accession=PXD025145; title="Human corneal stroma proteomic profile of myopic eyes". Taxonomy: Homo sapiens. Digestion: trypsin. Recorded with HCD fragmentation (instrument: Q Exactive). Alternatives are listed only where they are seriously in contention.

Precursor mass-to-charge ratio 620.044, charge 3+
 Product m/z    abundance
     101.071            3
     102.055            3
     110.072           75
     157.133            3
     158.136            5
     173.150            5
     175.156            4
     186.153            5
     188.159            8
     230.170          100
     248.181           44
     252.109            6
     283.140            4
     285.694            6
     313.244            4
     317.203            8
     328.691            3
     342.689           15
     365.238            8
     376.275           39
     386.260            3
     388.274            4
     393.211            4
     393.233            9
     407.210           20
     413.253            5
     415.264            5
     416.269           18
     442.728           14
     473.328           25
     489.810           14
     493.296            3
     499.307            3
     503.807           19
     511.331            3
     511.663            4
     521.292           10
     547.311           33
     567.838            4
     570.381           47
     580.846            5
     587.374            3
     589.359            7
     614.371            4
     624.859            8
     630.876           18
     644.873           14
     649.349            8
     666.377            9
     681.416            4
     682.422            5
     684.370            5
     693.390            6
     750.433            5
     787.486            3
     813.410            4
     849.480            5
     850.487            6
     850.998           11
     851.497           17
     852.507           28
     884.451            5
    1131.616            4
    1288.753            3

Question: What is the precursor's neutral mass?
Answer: Multiplying (m/z − 1.00728) by 3 gives a neutral mass of 1857.110 Da.

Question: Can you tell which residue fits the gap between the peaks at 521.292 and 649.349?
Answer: The two peaks differ by 128.057; this matches glutamine (Q), residue mass 128.059.

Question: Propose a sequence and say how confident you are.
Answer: (tmt)-YQQK(tmt)PGQPPK(tmt) (near certain)

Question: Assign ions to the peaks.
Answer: immonium Q = 101.071 | whole tag = 230.170 | int PGQ = 283.140 | y3^2+ = 285.694 | a1 = 365.238 | y1 = 376.275 | b1 = 393.233 | y2 = 473.328 | a2 = 493.296 | b4^2+ = 503.807 | b2 = 521.292 | y3 = 570.381 | b6^2+ = 580.846 | precursor-NH3^3+ = 614.371 | b7^2+ = 644.873 | b3 = 649.349 | y4-NH3 = 681.416 | y6 = 852.507

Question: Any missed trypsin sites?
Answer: There are none.